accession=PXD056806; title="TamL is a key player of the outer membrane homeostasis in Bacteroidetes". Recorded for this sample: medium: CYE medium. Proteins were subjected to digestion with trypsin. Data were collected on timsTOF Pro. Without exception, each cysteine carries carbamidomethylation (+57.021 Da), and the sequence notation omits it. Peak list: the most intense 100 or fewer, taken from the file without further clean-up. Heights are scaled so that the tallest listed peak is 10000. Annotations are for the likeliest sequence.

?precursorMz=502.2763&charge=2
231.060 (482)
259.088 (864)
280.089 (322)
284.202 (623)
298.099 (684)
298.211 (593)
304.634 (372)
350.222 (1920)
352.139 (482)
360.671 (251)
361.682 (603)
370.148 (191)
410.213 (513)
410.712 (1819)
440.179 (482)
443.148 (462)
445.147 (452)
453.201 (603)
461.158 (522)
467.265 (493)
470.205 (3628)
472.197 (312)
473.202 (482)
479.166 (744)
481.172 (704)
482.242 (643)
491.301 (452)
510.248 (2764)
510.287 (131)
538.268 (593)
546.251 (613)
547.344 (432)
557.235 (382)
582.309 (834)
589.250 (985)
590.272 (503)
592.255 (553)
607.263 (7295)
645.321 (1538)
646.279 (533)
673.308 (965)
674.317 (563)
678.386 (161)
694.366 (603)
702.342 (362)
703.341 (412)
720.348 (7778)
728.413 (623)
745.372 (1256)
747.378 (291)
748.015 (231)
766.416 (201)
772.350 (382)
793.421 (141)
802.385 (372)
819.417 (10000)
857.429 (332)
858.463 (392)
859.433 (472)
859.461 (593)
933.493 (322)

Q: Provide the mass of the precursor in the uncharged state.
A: M = (m/z − 1.00728) × 2 = 1002.538 Da.

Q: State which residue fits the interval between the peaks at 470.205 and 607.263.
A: That is a gap of 137.058, so it matches histidine (H) (residue mass 137.059).

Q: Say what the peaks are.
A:
| m/z | ion |
|---|---|
| 410.213 | y6++ |
| 461.158 | int HCY |
| 470.205 | y3 |
| 510.248 | int VLHC |
| 589.250 | y4-H2O |
| 607.263 | y4 |
| 694.366 | b6 |
| 720.348 | y5 |
| 802.385 | y6-NH3 |
| 819.417 | y6 |
| 857.429 | b7 |

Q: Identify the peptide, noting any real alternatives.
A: AIVLHCYK
Probability correct: 0.99

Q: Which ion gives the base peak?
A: Peak at m/z 819.417, assigned y6: the last 6 residues (VLHCYK), charge 1+.